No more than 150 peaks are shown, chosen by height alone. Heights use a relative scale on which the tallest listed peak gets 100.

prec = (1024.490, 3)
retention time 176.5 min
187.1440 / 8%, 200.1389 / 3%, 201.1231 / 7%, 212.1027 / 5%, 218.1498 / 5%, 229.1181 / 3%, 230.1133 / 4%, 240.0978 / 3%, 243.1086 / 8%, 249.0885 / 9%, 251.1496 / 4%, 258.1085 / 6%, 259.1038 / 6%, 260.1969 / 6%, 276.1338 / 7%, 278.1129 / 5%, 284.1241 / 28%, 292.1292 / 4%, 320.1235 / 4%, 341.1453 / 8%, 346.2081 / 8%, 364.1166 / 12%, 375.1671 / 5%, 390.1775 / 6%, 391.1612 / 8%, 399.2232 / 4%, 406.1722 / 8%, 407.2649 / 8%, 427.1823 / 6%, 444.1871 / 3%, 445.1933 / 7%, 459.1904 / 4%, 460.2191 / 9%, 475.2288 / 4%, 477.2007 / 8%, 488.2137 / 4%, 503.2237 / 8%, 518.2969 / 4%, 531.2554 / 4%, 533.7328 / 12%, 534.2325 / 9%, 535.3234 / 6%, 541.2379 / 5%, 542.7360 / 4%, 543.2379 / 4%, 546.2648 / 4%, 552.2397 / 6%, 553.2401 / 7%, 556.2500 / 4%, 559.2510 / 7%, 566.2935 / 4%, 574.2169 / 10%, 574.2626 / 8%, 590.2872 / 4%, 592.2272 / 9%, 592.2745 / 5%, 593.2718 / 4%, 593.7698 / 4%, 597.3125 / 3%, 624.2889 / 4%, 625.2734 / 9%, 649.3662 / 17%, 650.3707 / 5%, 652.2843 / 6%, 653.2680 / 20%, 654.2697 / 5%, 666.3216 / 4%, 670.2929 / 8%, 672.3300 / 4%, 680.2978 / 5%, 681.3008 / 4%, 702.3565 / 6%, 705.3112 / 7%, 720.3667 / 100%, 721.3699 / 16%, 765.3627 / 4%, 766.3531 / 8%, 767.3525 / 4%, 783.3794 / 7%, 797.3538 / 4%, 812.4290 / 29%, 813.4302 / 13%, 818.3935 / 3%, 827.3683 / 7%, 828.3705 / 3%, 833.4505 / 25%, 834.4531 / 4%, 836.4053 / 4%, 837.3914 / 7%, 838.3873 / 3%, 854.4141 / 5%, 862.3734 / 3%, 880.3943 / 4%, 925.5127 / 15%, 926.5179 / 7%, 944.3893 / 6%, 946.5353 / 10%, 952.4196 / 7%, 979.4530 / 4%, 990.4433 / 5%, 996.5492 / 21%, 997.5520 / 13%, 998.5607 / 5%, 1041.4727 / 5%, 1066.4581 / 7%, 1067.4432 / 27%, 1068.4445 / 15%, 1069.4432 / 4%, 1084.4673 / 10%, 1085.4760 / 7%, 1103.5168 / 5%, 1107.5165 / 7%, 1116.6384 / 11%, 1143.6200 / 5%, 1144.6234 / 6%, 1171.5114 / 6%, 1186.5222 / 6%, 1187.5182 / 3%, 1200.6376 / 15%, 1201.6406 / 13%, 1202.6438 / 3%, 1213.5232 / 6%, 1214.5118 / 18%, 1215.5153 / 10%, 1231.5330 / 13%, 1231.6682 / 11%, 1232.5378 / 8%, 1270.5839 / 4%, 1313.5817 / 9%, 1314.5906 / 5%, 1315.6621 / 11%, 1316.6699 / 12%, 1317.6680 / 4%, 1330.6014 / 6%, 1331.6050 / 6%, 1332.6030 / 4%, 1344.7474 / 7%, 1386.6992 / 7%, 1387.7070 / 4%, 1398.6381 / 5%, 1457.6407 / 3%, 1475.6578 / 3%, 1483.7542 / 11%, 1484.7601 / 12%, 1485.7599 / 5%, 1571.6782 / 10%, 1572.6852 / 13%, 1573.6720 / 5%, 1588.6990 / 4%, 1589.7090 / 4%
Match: QEFGAHLADDFVSGNPADGFAIYNQFLK
Confidence: 0.99
Runners-up: none close
Calculated monoisotopic mass: 3070.4461 Da | Cleavages seen: 19 of 27 | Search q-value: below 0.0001 | Organism: Chlorobaculum tepidum | Observed mass: 3070.448 Da | Residues the ladder does not order: Q1-E2, F3-H6, S13-N15, L27-K28
Peak identities: 812.4290 (y6), 284.1241 (internal PAD), 1067.4432 (b10-NH3), 996.5492 (y8), 653.2680 (b6-NH3), 1214.5118 (b11-NH3), 649.3662 (y5), 1200.6376 (y10), 1068.4445 (b10-NH3 13C), 925.5127 (y7), 1231.5330 (b11), 1201.6406 (y10 13C), 1572.6852 (b15-NH3 13C), 813.4302 (y6 13C), 997.5520 (y8 13C), 533.7328 (b10-H2O 2+), 1316.6699 (y11 13C), 1484.7601 (y13 13C), 1315.6621 (y11), 1483.7542 (y13), 1084.4673 (b10), 1571.6782 (b15-NH3), 1215.5153 (b11-NH3 13C), 1313.5817 (b12-NH3), 534.2325 (b10-H2O 2+ 13C), 341.1453 (internal PADG), 766.3531 (b7-NH3), 407.2649 (y3), 391.1612 (internal ADGF), 1232.5378 (b11 13C), 477.2007 (internal DDFV), 670.2929 (b6), 406.1722 (internal YNQ), 926.5179 (y7 13C), 559.2510 (internal PADGFA), 553.2401 (internal YNQF), 1386.6992 (y12), 952.4196 (b9-NH3), 1085.4760 (b10 13C), 276.1338 (internal FGA), 1066.4581 (b10-H2O), 837.3914 (b8-NH3), 783.3794 (b7), 1330.6014 (b12), 258.1085 (b2), 390.1775 (internal NQF), 1331.6050 (b12 13C), 260.1969 (y2), 535.3234 (y4), 259.1038 (internal SGN), 652.2843 (b6-H2O), 1144.6234 (y9 13C), 1213.5232 (b11-H2O), 1143.6200 (y9), 650.3707 (y5 13C), 854.4141 (b8), 1314.5906 (b12-NH3 13C), 654.2697 (b6-NH3 13C), 998.5607 (y8 13C2), 1485.7599 (y13 13C2), 1387.7070 (y12 13C), 1589.7090 (b15 13C), 488.2137 (internal PADGF), 1332.6030 (b12 13C2), 518.2969 (y4-NH3), 320.1235 (internal DGF), 1317.6680 (y11 13C2), 767.3525 (b7-NH3 13C), 1069.4432 (b10-NH3 13C2), 230.1133 (a2), 1588.6990 (b15), 543.2379 (b10 2+ 13C), 836.4053 (b8-H2O), 542.7360 (b10 2+), 765.3627 (b7-H2O), 444.1871 (b4-H2O), 240.0978 (b2-H2O), 1202.6438 (y10 13C2), 1457.6407 (b14-NH3), 838.3873 (b8-NH3 13C)
Apparently also in the isolation window: DIDTM(ox)ILDGLIIPGGYGAAK [z=2] - 218.1498 (y2), 229.1181 (b2), 346.2081 (y4), 445.1933 (b4), 566.2935 (y6), 592.2272 (b5), 705.3112 (b6), 720.3667 (y8), 818.3935 (b7), 833.4505 (y9), 946.5353 (y10), 990.4433 (b9), 1116.6384 (y12), 1231.6682 (y13), 1344.7474 (y14)

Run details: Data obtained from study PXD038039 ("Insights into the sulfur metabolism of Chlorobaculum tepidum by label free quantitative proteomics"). This one is from Chlorobaculum tepidum TLS. Digestion: trypsin. The technique used to fragment the peptides was HCD.